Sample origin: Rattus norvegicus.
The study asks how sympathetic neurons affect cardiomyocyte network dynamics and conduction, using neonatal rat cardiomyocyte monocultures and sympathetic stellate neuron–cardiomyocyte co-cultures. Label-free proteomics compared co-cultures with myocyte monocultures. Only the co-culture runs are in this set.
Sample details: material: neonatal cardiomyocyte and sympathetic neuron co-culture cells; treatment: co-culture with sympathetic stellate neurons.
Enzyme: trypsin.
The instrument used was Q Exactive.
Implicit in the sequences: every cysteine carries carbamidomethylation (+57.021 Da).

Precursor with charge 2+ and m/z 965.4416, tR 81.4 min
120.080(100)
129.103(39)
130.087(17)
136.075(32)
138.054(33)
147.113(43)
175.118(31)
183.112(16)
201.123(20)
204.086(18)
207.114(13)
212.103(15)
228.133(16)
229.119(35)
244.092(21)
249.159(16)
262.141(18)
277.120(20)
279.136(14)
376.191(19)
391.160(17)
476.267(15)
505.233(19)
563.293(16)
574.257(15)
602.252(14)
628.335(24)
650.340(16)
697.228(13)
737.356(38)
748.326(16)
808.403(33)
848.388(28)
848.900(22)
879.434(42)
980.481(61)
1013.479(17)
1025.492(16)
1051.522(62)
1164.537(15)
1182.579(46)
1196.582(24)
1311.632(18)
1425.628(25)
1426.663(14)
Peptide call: LDFENEMATAASSSSLEK
Match probability: 0.99
Explained intensity: 66%
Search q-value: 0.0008
Order taken from the database: L1-D2, S15-E17
Fragment assignments:
120.080(100) imm. F
129.103(39) y1-H2O
130.087(17) y1-NH3
136.075(32) unknown
138.054(33) unknown
147.113(43) y1
175.118(31) unknown
183.112(16) unknown
201.123(20) a2
204.086(18) unknown
207.114(13) unknown
212.103(15) unknown
228.133(16) unknown
229.119(35) b2
244.092(21) internal EN
249.159(16) unknown
262.141(18) unknown
277.120(20) internal FE
279.136(14) unknown
376.191(19) b3
391.160(17) internal FEN
476.267(15) y4
505.233(19) b4
563.293(16) y5
574.257(15) unknown
602.252(14) b5-NH3
628.335(24) unknown
650.340(16) y6
697.228(13) unknown
737.356(38) y7
748.326(16) b6
808.403(33) y8
848.388(28) unknown
848.900(22) unknown
879.434(42) y9
980.481(61) y10
1013.479(17) unknown
1025.492(16) unknown
1051.522(62) y11
1164.537(15) y12-H2O
1182.579(46) y12
1196.582(24) unknown
1311.632(18) y13
1425.628(25) y14
1426.663(14) unknown